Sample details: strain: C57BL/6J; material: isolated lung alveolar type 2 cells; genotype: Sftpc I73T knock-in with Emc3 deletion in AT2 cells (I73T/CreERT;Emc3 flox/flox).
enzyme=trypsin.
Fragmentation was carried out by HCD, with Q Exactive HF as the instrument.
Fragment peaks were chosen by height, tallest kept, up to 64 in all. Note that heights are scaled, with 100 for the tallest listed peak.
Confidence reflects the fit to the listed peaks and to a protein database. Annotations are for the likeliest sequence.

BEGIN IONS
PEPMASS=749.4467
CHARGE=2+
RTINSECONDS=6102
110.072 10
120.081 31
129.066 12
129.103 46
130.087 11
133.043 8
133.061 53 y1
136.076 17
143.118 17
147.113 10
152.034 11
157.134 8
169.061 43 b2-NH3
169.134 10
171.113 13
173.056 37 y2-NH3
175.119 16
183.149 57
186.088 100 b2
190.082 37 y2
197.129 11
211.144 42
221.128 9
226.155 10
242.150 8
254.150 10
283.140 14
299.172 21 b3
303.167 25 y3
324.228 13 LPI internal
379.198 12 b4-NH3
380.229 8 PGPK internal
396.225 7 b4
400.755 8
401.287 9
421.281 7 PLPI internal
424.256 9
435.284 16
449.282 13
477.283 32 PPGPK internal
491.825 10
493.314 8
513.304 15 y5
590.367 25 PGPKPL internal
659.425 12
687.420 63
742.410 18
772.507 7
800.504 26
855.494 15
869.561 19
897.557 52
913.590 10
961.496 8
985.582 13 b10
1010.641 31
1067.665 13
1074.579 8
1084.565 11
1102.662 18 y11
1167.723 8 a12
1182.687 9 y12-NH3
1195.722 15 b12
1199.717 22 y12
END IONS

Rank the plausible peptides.
GQLPPGPKPLPILGN 99%

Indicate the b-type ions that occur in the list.
b2, b3, b4, b10 and b12.